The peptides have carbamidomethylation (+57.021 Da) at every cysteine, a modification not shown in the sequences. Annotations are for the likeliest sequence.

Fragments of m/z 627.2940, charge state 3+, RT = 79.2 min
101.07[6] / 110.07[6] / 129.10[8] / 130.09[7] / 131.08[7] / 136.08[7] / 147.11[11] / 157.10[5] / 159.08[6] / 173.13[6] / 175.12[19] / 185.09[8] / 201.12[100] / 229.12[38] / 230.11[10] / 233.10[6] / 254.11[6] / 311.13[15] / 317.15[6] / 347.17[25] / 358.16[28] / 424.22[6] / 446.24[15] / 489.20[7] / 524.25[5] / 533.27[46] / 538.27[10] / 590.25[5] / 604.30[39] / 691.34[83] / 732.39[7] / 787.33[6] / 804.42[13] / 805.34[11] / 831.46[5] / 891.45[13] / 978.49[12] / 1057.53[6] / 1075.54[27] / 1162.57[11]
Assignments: 101.07 immonium Q, 129.10 int(VG-CO), 131.08 int(SA-CO), 157.10 int(VG), 159.08 int(SA), 175.12 y1, 185.09 int(SP), 201.12 a2, 229.12 b2, 230.11 int(TQ), 233.10 int(MT), 317.15 int(TQS), 347.17 y3, 358.16 b3, 446.24 y4, 489.20 b4, 533.27 y5, 538.27 y11 2+, 590.25 b5, 604.30 y6, 691.34 y7, 787.33 b7-H2O, 804.42 y8, 805.34 b7, 891.45 y9, 978.49 y10, 1057.53 y11-H2O, 1075.54 y11, 1162.57 y12
First choice: DIQ(deam)MTQSPSSLSASVGDR
Estimated confidence: 99%
Modified residues: deamidation on Q3 | Chemical formula: C75H126N22O32S | Calculated mass: 1878.8629 Da | Precursor mass error: -1.5 ppm | Intensity explained: 88% | Measured neutral mass: 1878.860 Da | Residues whose order the peaks leave open: D1-I2, G16-D17

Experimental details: Sample organism: Homo sapiens. Fragmentation = HCD.